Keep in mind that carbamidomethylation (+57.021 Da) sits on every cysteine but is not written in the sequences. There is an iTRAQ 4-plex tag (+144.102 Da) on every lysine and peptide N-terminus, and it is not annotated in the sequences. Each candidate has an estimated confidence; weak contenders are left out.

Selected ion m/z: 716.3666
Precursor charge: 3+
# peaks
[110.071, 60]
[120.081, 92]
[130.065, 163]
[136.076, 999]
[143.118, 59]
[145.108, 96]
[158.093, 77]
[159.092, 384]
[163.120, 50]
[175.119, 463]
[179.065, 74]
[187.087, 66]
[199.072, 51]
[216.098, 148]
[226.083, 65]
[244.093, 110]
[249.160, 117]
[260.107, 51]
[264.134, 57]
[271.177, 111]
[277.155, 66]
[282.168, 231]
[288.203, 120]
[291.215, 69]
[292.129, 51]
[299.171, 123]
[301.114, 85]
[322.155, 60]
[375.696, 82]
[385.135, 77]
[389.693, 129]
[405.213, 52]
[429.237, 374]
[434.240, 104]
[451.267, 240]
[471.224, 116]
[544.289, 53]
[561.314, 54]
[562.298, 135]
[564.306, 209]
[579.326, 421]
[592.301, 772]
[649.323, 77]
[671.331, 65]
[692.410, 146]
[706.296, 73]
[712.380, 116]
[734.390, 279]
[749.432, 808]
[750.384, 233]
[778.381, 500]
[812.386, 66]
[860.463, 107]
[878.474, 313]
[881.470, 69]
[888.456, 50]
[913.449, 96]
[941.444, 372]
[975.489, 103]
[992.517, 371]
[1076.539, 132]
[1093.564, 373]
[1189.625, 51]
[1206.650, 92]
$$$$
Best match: HFYWYLTNEGIQYLR
Certainty: 0.99
Precursor error: +1.0 ppm; Explained intensity: 86%; Observed mass: 2146.078 Da; Order taken from the database: none
Assigned peaks: y1 at 175.119, y2 at 288.203, y3 at 451.267, y4 at 579.326, y5 at 692.410, y6 at 749.432, y7 at 878.474, y8 at 992.517, y9 at 1093.564, y10 at 1206.650, b1 at 282.168, b2 at 429.237, b3 at 592.301, b4 at 778.381, b4++ at 389.693, b5 at 941.444, b5++ at 471.224, y1-NH3 at 158.093, y2-NH3 at 271.177, y3-NH3 at 434.240, y4-H2O at 561.314, y4-NH3 at 562.298, y7-H2O at 860.463, y8-NH3 at 975.489, y9-NH3 at 1076.539, y10-NH3 at 1189.625, a3 at 564.306, a4 at 750.384, a5 at 913.449, internal TN at 216.098, internal NE-H2O at 226.083, internal NE at 244.093, internal YL-CO at 249.160, internal QY-CO at 264.134, internal YL at 277.155, internal QY at 292.129, internal GIQ at 299.171, internal NEG at 301.114, internal IQY at 405.213, H immonium at 110.071, F immonium at 120.081, Y immonium at 136.076, W immonium at 159.092, whole tag at 145.108

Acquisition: The biological material was derived from Mus musculus. Conditions of this sample: material: sperm; itraq mix: Cmtm4 knockout and wild type. Proteolysis was carried out with trypsin. What were the spectra measured on? Q Exactive.